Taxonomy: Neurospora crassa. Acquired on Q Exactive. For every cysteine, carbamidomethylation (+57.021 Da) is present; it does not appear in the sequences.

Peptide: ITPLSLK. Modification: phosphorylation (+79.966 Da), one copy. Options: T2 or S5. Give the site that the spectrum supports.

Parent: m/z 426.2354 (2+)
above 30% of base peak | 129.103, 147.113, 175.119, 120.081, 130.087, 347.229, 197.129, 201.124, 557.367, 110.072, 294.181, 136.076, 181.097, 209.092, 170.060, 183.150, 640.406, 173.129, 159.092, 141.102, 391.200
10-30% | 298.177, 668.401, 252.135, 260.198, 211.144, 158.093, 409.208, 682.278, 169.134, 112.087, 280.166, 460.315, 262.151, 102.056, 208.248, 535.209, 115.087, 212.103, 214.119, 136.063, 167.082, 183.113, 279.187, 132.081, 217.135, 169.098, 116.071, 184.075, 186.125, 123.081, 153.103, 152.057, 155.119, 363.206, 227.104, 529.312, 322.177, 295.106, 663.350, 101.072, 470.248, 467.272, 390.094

There is a fit between y3 at 347.229, y4 at 460.315 and y5 at 557.367 and T2, and none between y3 at 347.229, y4 at 460.315 and y5 at 557.367 and S5. The modification is assigned to T2: IT(ph)PLSLK.

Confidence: secure
What each peak is: 129.103 y1-H2O, 130.087 y1-NH3, 147.113 y1, 197.129 b2-H3PO4, 260.198 y2, 279.187 y5²⁺, 280.166 internal PLS-H2O, 294.181 b3-H3PO4, 295.106 b2, 298.177 internal PLS, 347.229 y3, 460.315 y4, 557.367 y5, 640.406 y6-H3PO4